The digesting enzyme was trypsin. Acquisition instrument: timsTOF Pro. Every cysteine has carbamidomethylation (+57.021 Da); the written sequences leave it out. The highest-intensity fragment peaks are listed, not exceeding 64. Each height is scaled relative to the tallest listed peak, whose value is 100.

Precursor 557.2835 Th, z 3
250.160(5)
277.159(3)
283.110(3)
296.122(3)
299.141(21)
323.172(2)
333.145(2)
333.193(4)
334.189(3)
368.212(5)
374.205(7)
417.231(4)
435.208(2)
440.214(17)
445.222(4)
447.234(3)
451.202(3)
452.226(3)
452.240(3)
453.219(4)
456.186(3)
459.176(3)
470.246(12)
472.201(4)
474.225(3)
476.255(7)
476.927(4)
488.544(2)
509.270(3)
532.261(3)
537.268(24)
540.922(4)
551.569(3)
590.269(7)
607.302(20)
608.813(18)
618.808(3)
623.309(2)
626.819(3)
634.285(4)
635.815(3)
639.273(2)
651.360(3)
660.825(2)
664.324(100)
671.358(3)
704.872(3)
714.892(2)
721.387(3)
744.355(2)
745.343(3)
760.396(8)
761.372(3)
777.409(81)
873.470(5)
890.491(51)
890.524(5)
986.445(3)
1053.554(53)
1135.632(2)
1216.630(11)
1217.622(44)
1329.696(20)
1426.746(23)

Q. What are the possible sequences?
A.
1. NEPLYYIIGHHSAR | 0.99

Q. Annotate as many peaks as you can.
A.
| m/z | ion |
|---|---|
| 374.205 | internal PLY |
| 440.214 | internal LYY |
| 452.240 | y4-H2O |
| 453.219 | y4-NH3 |
| 470.246 | y4 |
| 476.255 | y12+++ |
| 537.268 | internal PLYY |
| 607.302 | y5 |
| 608.813 | y10++ |
| 660.825 | b11-NH3++ |
| 664.324 | y6 |
| 704.872 | y12-H2O++ |
| 777.409 | y7 |
| 873.470 | y8-NH3 |
| 890.491 | y8 |
| 1053.554 | y9 |
| 1216.630 | y10 |
| 1329.696 | y11 |
| 1426.746 | y12 |